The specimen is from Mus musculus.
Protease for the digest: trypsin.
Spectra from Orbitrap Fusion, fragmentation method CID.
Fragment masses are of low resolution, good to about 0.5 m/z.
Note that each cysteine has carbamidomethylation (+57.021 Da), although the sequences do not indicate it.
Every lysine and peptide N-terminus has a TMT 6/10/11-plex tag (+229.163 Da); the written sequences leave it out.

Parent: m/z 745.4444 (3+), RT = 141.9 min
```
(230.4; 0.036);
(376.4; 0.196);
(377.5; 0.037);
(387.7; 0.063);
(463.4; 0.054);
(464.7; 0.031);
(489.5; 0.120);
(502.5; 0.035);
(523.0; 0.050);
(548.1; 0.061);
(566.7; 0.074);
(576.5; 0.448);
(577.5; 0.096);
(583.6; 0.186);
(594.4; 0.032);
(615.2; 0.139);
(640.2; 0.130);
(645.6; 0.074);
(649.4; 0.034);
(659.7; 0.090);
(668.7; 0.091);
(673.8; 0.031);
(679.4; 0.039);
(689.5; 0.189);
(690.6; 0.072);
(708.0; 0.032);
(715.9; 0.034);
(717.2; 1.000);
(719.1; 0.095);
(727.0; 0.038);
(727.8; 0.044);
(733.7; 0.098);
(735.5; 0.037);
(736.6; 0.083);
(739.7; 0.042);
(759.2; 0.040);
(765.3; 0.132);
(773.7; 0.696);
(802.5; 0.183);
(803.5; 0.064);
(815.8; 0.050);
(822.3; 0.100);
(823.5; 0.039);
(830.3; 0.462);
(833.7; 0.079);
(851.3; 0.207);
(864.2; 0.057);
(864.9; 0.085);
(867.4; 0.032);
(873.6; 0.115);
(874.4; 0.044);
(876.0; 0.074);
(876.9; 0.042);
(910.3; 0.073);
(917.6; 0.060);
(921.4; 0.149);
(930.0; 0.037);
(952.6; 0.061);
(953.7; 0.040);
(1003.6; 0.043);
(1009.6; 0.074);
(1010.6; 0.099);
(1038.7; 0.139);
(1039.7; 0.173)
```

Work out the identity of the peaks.
376.4: y1 +K; 489.5: y2 +L; 576.5: y3 +S; 689.5: y4 +I; 802.5: y5 +L; 917.6: y6 +D; 910.3: y12++; 566.7: b6++; 659.7: b7++ +W; 717.2: b8++ +D; 830.3: b10++ +LI; 873.6: b11++ +S; 921.4: b12-H2O++; 773.7: b9++ or b2; 377.5: y1 iso1; 577.5: y3 iso1; 690.6: y4 iso1; 803.5: y5 iso1

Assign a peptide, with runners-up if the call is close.
WKPSSSWDLISLK
How sure: confident
Alternatives: none

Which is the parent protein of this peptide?
MLV-related proviral Env polyprotein (P10404), residues 139 to 151; it is shared, with other genes numbering 12.